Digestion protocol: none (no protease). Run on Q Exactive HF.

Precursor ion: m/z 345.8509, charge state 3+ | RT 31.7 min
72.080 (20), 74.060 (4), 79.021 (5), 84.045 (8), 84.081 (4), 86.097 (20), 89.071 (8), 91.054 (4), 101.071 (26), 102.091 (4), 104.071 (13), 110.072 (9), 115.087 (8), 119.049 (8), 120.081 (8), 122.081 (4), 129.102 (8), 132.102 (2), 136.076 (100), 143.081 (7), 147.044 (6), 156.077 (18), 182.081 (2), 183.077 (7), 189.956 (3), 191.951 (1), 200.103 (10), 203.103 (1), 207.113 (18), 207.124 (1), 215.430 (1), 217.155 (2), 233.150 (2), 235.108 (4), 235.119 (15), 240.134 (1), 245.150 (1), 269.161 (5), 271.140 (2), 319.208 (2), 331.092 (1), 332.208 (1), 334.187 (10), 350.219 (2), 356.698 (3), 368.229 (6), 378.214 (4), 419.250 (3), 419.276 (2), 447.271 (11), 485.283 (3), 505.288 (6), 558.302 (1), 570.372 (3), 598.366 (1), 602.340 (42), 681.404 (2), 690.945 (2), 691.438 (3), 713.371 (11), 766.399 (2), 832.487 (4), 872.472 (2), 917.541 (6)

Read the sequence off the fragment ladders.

Neutral precursor mass: 1034.531 Da, from m/z 345.8509 at charge 3+.

y-ion series, C-terminus onward, starting at 19.018 (water plus a proton):
y1 156.077: +137.059 = H
y2 269.161: +113.084 = L/I
y3 368.229: +99.068 = V
y4 505.288: +137.059 = H
y5 602.340: +97.052 = P
y(n) 872.472: +270.132 = a gap consistent with N + R
Subtracting the last y ion from MH+: 163.07 = Y

Combined: Y[270.132]PHVLH. These steps give only the mass of each gap. Mass does not tell L from I, so L stands for either.

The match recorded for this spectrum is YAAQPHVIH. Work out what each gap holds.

Gap 270.132 -> AAQ (270.133)
Calculated mass 1034.530 Da; observed 1034.531 Da.

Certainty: 99%
Explained peaks: 72.080 V immonium, 84.045 Q-NH3 immonium, 86.097 L/I immonium, 101.071 Q immonium, 110.072 H immonium, 115.087 int(AA-CO), 136.076 Y immonium, 143.081 int(AA), 156.077 y1, 200.103 int(AQ), 207.113 a2, 207.124 int(PH-CO), 235.108 b2, 235.119 int(PH), 269.161 y2, 271.140 int(AAQ), 334.187 int(PHV), 350.219 y3-H2O, 368.229 y3, 447.271 int(PHVI), 505.288 y4, 602.340 y5, 713.371 y6-NH3, 872.472 y8